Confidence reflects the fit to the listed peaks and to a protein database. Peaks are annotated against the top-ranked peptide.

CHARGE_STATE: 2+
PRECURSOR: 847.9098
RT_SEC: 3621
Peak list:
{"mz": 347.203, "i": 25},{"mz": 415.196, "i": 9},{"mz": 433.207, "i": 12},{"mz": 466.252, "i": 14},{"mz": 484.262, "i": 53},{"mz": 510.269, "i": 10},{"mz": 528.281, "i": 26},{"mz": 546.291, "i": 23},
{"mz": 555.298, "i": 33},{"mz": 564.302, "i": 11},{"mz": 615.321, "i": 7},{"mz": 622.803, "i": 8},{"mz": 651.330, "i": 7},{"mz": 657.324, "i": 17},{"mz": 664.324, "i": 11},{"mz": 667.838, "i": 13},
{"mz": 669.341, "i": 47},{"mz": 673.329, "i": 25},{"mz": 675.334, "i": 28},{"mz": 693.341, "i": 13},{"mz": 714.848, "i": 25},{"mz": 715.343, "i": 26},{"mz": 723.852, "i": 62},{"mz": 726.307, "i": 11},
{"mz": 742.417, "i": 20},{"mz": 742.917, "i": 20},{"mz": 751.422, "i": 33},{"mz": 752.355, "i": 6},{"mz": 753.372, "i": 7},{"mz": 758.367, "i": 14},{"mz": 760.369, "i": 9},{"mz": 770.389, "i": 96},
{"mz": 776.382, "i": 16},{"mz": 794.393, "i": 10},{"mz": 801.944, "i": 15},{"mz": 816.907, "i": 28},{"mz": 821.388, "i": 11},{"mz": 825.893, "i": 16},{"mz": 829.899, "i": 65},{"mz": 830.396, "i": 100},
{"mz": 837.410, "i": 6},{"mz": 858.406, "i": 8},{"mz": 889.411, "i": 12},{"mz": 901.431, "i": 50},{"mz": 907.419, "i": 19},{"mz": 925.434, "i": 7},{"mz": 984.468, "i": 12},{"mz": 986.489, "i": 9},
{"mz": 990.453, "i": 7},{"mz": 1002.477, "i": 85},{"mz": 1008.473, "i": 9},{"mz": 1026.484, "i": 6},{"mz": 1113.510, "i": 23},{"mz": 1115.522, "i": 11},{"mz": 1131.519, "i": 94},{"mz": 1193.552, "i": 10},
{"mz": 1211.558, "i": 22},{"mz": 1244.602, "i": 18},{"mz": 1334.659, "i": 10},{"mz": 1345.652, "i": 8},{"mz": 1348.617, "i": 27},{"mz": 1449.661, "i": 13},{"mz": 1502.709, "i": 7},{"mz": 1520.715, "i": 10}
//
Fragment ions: 347.20 = y3 | 433.21 = b4-H2O | 466.25 = y4-H2O | 484.26 = y4 | 546.29 = b5-H2O | 555.30 = y5 | 564.30 = b5 | 622.80 = y11++ | 651.33 = y6-H2O | 664.32 = y12-H2O++ | 669.34 = y6 | 673.33 = y12++ | 675.33 = b6-H2O | 693.34 = b6 | 714.85 = y13-H2O++ | 715.34 = y13-NH3++ | 723.85 = y13++ | 770.39 = y7 | 776.38 = b7-H2O | 794.39 = b7 | 901.43 = y8 | 907.42 = b8-H2O | 925.43 = b8 | 984.47 = y9-H2O | 1002.48 = y9 | 1008.47 = b9-H2O | 1026.48 = b9 | 1113.51 = y10-H2O | 1131.52 = y10 | 1193.55 = b11-H2O | 1211.56 = b11 | 1244.60 = y11 | 1345.65 = y12 | 1348.62 = b12 | 1449.66 = b13 | 1520.72 = b14
Suggested sequence: TFTTLETMTNAHTAR
Certainty: firm, 99%
PTMs: none; Precursor error: -2.5 ppm; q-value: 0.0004; Observed mass: 1693.805 Da; Order taken from the database: T1-F2

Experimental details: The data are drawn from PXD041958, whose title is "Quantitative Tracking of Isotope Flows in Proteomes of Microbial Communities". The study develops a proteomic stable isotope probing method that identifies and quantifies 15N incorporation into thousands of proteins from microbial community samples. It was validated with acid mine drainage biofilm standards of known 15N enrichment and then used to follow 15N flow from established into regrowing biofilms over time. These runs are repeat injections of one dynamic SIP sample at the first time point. The protein sample was treated with trypsin for digestion. The mass spectrometer used was LTQ Orbitrap Velos, with CID as the fragmentation method.